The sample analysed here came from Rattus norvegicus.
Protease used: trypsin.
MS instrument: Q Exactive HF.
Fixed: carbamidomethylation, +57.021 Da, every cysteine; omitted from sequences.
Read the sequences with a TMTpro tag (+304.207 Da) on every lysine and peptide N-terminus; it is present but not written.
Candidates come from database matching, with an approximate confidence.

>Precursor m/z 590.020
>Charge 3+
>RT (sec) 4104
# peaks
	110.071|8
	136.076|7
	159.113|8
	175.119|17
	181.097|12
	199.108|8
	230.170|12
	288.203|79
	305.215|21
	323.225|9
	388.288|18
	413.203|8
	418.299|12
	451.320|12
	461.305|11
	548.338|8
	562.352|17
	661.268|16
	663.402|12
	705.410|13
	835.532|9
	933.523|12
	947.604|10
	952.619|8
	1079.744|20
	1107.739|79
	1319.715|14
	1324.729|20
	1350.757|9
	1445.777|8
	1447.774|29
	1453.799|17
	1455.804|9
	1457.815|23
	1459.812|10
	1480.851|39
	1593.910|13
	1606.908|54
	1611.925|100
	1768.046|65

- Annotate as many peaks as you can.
  175.119: y1 +R, 288.203: y2 +L, 835.532: y4 +KD, 1350.757: y9, 418.299: b1 +L, 705.410: b4 +SAE, 933.523: b6 +LD, 1480.851: b8 +KD, 1768.046: precursor, 305.215: tag ion

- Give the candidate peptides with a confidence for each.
  LSAELDKDLR (near certain)

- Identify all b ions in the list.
  b1, b4, b6 and b8.

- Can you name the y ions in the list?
  y1, y2, y4 and y9.

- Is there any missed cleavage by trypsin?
  Yes, 1; the enzyme did not cut after K7.

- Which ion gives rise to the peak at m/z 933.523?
  It is b6 at m/z 933.523: the first 6 residues (LSAELD), charge 1+.